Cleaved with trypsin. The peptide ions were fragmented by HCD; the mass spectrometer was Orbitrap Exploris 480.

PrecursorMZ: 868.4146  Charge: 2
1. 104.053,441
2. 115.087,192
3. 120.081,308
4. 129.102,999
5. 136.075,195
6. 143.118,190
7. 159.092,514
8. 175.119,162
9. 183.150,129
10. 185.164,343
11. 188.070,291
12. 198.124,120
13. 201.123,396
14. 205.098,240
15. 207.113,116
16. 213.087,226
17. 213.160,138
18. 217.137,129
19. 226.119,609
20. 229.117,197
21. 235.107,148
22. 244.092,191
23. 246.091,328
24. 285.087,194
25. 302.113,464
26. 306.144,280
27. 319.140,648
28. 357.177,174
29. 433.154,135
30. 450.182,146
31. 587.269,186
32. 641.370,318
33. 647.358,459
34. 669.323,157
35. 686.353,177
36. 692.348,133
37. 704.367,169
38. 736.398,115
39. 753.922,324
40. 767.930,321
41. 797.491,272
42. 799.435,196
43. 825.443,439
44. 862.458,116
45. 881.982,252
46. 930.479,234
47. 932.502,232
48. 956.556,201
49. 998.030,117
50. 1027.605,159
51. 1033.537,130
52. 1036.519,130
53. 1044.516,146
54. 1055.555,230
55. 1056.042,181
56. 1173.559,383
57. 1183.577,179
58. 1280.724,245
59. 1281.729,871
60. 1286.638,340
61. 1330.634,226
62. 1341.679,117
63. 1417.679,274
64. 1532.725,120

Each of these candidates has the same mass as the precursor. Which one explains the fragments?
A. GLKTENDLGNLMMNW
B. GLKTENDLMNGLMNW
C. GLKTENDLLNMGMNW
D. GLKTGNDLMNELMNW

D, i.e. GLKTGNDLMNELMNW. The matched b and y ions number 5 for A, 6 for B, 5 for C and 10 for D.

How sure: 99%
Fragment annotation: 104.053 = imm. M | 143.118 = a2 | 159.092 = imm. W | 205.098 = y1 | 302.113 = y2-NH3 | 319.140 = y2 | 357.177 = NEL internal | 433.154 = y3-NH3 | 450.182 = y3 | 669.323 = b7-NH3 | 686.353 = b7 | 799.435 = b8 | 930.479 = b9 | 1044.516 = b10 | 1173.559 = b11 | 1286.638 = b12 | 1417.679 = b13